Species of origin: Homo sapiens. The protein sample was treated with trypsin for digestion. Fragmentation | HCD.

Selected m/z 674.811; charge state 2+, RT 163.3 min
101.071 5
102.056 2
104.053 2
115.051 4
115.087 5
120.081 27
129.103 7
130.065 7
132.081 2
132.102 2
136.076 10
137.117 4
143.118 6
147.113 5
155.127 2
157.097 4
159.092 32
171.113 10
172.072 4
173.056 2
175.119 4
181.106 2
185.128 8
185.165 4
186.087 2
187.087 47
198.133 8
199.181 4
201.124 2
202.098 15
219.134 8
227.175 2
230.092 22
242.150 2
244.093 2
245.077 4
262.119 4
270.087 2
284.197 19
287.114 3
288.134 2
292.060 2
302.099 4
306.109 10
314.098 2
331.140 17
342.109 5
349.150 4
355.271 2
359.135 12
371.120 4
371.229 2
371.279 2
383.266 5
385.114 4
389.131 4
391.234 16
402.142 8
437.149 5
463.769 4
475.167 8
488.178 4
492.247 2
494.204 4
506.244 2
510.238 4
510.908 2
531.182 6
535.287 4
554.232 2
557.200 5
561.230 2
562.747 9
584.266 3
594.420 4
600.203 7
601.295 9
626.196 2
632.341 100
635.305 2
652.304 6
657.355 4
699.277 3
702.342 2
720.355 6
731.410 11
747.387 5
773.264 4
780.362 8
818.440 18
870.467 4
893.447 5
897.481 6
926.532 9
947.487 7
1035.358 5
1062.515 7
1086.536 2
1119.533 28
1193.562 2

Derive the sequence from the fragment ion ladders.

The precursor, m/z 674.811 with charge state 2+, has neutral mass 1347.607 Da.

y ions: C-terminus first, starting mass water plus a proton (19.018):
y1 147.113: +128.095 = K
y3 391.234: +244.121 = a mass that would fit F + P, or L/I + M
y5 535.287: +144.053 = a mass that would fit G + S
y6 632.341: +97.054 = P
y7 731.410: +99.069 = V
y8 818.440: +87.030 = S
y9 947.487: +129.047 = E
y10 1062.515: +115.028 = D
y11 1119.533: +57.018 = G
Delta (MH+ - last y): 229.08 = a mass that would fit D + N

b ions, from the N-terminus, starting at a proton (1.007):
b(n) 230.092: +229.085 = a mass that would fit D + N
b(n) 287.114: +57.022 = G
b(n) 402.142: +115.028 = D
b(n) 531.182: +129.040 = E

From these steps alone: <gap 229.085>GDESVP<gap 144.053><gap 244.121>K.

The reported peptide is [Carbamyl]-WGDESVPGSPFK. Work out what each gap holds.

The gap of 229.085 is [Carbamyl]-W, calculated 229.085.
The gap of 144.053 is GS, calculated 144.053.
The gap of 244.121 is PF, calculated 244.121.
Its calculated mass is 1347.610 Da, and the precursor gives 1347.607.

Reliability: confident
Peaks accounted for: [(102.056, "Imm-E"), (120.081, "Imm-F"), (129.103, "y1-H2O"), (147.113, "y1"), (159.092, "Imm-W"), (173.056, "internal GD"), (202.098, "a1"), (230.092, "b1"), (245.077, "internal DE"), (287.114, "b2"), (302.099, "internal GDE"), (389.131, "internal GDES"), (391.234, "y3"), (402.142, "b3"), (531.182, "b4"), (535.287, "y5"), (600.203, "b5-H2O"), (632.341, "y6"), (699.277, "b6-H2O"), (731.410, "y7"), (818.440, "y8"), (947.487, "y9"), (1062.515, "y10"), (1119.533, "y11")]